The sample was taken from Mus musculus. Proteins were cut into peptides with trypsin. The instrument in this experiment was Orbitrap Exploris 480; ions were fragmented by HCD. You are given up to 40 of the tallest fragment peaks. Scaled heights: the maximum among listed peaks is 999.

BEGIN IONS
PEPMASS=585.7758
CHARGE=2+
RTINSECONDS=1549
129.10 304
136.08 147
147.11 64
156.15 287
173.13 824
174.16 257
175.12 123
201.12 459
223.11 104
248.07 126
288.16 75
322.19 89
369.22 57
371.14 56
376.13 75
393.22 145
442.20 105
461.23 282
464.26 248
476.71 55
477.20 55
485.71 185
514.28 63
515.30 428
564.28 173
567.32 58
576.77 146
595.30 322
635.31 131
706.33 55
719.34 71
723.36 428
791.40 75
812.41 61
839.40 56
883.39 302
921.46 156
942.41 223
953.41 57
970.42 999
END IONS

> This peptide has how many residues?
Residue count: 10.

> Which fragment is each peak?
175.12 y1, 322.19 y2, 393.22 y3, 464.26 y4, 595.30 y5, 723.36 y6, 883.39 y7, 442.20 y7²⁺, 970.42 y8, 485.71 y8²⁺, 201.12 b2, 288.16 b3, 706.33 y6-NH3, 476.71 y8-H2O²⁺, 477.20 y8-NH3²⁺, 173.13 a2, 576.77 precursor-H2O²⁺, 248.07 int. SC(cam), 376.13 int. SC(cam)Q

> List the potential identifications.
SLSC(cam)QMAAFR, probability 99%